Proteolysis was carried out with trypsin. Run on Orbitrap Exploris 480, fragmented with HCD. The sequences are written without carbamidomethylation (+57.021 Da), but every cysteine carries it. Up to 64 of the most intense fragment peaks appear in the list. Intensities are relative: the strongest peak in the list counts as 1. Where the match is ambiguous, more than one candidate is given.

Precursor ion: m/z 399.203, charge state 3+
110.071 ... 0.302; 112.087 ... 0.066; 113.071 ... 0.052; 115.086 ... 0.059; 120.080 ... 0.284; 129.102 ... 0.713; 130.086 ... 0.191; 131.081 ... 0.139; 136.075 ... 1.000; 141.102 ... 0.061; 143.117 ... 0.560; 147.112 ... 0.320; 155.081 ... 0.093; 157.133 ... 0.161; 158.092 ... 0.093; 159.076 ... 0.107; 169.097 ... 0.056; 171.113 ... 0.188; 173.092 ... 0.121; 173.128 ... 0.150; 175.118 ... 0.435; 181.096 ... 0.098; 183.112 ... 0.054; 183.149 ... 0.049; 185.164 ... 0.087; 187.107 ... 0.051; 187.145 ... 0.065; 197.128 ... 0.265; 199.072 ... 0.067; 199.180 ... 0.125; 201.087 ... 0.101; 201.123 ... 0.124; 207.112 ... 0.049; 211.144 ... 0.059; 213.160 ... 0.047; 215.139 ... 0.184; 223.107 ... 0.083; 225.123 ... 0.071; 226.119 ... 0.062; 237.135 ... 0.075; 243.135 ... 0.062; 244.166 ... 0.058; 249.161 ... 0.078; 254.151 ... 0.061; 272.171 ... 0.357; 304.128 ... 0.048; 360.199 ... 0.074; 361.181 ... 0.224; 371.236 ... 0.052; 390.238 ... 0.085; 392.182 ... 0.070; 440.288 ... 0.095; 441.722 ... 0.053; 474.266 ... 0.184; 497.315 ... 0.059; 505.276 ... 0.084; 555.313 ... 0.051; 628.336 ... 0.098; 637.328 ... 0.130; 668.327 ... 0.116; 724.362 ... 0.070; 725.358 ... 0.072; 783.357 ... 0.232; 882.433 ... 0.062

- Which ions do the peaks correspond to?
  175.12 y1
505.28 y4
668.33 y5
783.36 y6
392.18 y6^2
882.43 y7
441.72 y7^2
243.14 b2
158.09 y1-NH3
225.12 b2-H2O
215.14 a2
112.09 immonium R-NH3
136.08 immonium Y

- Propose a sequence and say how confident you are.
  IEAVDYDKSR - very strong

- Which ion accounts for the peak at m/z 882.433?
  The signal at m/z 882.433 is annotated y7: the last 7 residues (VDYDKSR), charge 1+.

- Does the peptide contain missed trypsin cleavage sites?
  Missed after K8; count 1.

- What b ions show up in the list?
  b2.